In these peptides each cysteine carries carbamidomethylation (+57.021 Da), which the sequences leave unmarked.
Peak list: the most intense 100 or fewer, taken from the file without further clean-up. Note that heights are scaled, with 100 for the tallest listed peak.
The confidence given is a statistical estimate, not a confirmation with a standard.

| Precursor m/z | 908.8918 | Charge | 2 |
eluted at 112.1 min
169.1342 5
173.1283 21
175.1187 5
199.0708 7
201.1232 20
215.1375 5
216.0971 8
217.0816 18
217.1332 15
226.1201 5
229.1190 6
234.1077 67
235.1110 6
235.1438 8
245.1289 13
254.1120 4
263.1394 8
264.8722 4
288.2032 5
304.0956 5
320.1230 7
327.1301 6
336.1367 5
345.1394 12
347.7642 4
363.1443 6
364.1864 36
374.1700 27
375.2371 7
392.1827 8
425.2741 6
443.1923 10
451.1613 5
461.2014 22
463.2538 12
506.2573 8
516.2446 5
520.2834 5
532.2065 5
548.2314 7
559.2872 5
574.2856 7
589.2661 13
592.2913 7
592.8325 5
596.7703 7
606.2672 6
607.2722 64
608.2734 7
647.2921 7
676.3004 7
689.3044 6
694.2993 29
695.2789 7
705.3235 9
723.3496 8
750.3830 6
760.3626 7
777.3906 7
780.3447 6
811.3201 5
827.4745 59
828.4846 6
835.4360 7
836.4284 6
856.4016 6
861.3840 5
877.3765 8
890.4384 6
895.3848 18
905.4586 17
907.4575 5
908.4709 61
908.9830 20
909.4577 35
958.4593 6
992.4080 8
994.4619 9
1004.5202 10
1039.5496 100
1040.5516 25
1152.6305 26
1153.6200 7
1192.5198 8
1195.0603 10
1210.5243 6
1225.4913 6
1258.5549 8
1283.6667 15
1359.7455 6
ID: TVYVEMGDVESPFESQ
Confidence: strong, 90%
PTMs: none
Chemical formula: C79H117N17O30S
Calculated monoisotopic mass: 1815.7873 Da
Mass error: -10.0 ppm
Bond coverage: 12 of 15
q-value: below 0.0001
Annotated peaks: a2 at 173.1283 | b2 at 201.1232 | y2-H2O at 216.0971 | y2-NH3 at 217.0816 | int. PF-CO at 217.1332 | int. VE at 229.1190 | y2 at 234.1077 | y2 isotope at 235.1110 | int. VY-CO at 235.1438 | int. PF at 245.1289 | int. VY at 263.1394 | int. MGD at 304.0956 | y3-H2O at 345.1394 | y3 at 363.1443 | b3 at 364.1864 | int. PFE at 374.1700 | int. YVE at 392.1827 | int. ESPF at 461.2014 | b4 at 463.2538 | b5-H2O at 574.2856 | y5-H2O at 589.2661 | b5 at 592.2913 | y5 at 607.2722 | y5 isotope at 608.2734 | y6-H2O at 676.3004 | y6 at 694.2993 | b6-H2O at 705.3235 | b6 at 723.3496 | b7 at 780.3447 | b8-H2O at 877.3765 | b8 at 895.3848 | b9 at 994.4619 | b11-H2O at 1192.5198 | b11 at 1210.5243 | y11 at 1225.4913

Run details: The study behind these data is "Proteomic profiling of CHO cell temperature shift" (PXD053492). The sample was obtained from Cricetulus griseus. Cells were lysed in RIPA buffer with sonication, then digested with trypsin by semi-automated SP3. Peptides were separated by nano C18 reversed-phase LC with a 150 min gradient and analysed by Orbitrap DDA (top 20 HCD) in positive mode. Enzyme used for proteolysis: trypsin. MS/MS on Orbitrap Eclipse, fragmentation by HCD.